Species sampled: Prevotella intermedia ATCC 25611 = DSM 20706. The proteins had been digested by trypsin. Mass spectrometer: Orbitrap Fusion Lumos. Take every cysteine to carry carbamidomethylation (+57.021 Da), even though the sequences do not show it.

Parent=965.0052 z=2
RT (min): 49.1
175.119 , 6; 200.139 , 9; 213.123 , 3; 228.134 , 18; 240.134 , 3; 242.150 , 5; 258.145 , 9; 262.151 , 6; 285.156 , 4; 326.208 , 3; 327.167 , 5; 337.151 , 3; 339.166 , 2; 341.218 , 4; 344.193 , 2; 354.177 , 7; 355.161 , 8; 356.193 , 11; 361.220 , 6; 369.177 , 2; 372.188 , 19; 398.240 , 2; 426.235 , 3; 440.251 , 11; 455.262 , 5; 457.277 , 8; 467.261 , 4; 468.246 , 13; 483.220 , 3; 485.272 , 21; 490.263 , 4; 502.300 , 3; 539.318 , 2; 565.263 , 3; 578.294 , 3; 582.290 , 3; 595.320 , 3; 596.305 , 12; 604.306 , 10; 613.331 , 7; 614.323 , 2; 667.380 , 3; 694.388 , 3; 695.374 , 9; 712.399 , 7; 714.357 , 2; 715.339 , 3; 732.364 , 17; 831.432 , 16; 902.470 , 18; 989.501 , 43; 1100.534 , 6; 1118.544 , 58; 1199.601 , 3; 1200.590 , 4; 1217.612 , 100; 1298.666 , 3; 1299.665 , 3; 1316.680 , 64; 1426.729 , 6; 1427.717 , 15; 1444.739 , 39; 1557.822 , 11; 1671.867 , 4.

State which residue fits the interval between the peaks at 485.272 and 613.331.
Peak-to-peak difference 128.059; matches glutamine (Q), residue mass 128.059.

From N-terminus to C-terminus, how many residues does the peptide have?
A total of 18 residues.

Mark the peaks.
175.119 y1 +R | 262.151 y2 +S | 361.220 y3 +V | 490.263 y4 +E | 604.306 y5 +N | 732.364 y6 +Q | 831.432 y7 +V | 902.470 y8 +A | 989.501 y9 +S | 1118.544 y10 +E | 1217.612 y11 +V | 1316.680 y12 +V | 1444.739 y13 +Q | 1557.822 y14 +L | 1671.867 y15 +N | 258.145 b3 +SGI | 372.188 b4 +N | 485.272 b5 +L | 613.331 b6 +Q | 712.399 b7 +V | 344.193 y3-NH3 | 714.357 y6-H2O | 715.339 y6-NH3 | 1100.534 y10-H2O | 1199.601 y11-H2O | 1200.590 y11-NH3 | 1298.666 y12-H2O | 1299.665 y12-NH3 | 1426.729 y13-H2O | 1427.717 y13-NH3 | 240.134 b3-H2O | 354.177 b4-H2O | 355.161 b4-NH3 | 467.261 b5-H2O | 468.246 b5-NH3 | 595.320 b6-H2O | 596.305 b6-NH3 | 694.388 b7-H2O | 695.374 b7-NH3 | 457.277 a5 | 200.139 int IN-CO | 228.134 int IN | 242.150 int LQ | 285.156 int GIN | 341.218 int INL | 356.193 int NLQ | 398.240 int GINL | 455.262 int NLQV

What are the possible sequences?
* SGINLQVVESAVQNEVSR, 0.99